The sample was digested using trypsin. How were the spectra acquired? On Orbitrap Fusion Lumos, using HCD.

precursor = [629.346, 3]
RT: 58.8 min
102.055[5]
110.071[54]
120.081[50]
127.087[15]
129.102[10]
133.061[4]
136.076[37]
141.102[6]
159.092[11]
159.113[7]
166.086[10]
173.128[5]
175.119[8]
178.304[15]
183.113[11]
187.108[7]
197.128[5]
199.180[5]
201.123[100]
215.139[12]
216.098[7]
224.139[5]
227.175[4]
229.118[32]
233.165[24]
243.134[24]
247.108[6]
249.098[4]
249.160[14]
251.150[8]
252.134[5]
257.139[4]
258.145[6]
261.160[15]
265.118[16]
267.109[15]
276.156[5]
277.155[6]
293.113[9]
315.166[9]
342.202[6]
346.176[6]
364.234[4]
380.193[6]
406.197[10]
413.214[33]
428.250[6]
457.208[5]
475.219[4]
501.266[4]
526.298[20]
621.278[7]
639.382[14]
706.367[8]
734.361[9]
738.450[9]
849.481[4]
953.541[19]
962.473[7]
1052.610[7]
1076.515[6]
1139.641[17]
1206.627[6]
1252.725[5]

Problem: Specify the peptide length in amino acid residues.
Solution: A total of 16 residues.

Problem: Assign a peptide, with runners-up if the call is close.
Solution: DLLEYLSVSQVIIHEK 99%

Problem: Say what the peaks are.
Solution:
| m/z | ion |
|---|---|
| 276.156 | y2 +EK |
| 413.214 | y3 +H |
| 526.298 | y4 +I |
| 639.382 | y5 +I |
| 738.450 | y6 +V |
| 953.541 | y8 +SQ |
| 1052.610 | y9 +V |
| 1139.641 | y10 +S |
| 1252.725 | y11 +L |
| 229.118 | b2 +DL |
| 342.202 | b3 +L |
| 129.102 | y1-H2O |
| 258.145 | y2-H2O |
| 849.481 | y7-NH3 |
| 201.123 | a2 |
| 159.113 | internal SV-CO |
| 187.108 | internal SV |
| 199.180 | internal LL-CO |
| 215.139 | internal LE-CO |
| 216.098 | internal SQ |
| 227.175 | internal LL |
| 243.134 | internal LE |
| 249.098 | internal HE-H2O |
| 249.160 | internal YL-CO |
| 251.150 | internal IH |
| 265.118 | internal EY-CO |
| 267.109 | internal HE |
| 277.155 | internal YL |
| 293.113 | internal EY |
| 315.166 | internal VSQ |
| 364.234 | internal IIH |
| 380.193 | internal IHE |
| 406.197 | internal LEY |
| 428.250 | internal SQVI |
| 102.055 | E immonium |
| 110.071 | H immonium |
| 136.076 | Y immonium |

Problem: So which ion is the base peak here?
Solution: You are looking at a2 at m/z 201.123, which corresponds to the first 2 residues (DL), charge 1+, minus CO.

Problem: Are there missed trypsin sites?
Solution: Count: 0.

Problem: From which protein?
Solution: Peptidase S1 domain-containing protein (O3P69_014856, A0AAW0TZH5), residues 171 to 186.